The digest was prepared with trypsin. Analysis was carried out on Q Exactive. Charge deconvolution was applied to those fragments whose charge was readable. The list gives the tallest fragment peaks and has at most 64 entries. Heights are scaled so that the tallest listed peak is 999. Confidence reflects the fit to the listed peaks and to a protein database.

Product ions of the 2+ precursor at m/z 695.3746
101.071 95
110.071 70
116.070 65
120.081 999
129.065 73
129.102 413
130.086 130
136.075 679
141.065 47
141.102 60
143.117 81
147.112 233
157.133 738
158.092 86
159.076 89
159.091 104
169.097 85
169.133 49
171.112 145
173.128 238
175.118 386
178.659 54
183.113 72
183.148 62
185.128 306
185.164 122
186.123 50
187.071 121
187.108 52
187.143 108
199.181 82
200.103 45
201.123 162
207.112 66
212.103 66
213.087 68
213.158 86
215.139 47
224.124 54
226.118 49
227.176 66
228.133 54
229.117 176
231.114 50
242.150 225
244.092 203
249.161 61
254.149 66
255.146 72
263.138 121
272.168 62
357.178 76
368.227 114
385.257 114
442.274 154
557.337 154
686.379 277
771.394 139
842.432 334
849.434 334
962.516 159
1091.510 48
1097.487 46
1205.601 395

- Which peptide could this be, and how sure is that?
  AIGADLYEATPLR (high)

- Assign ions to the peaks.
  157.133 -> a2+, 136.075 -> immonium Y, 1205.601 -> y11+, 175.118 -> y1+, 849.434 -> y7+, 185.128 -> b2+, 686.379 -> y6+, 242.150 -> b3+, 244.092 -> internal GAD, 962.516 -> y8+, 557.337 -> y5+, 385.257 -> y3+, 368.227 -> y3-NH3+, 158.092 -> y1-NH3+, 357.178 -> internal IGAD

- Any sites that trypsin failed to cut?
  None.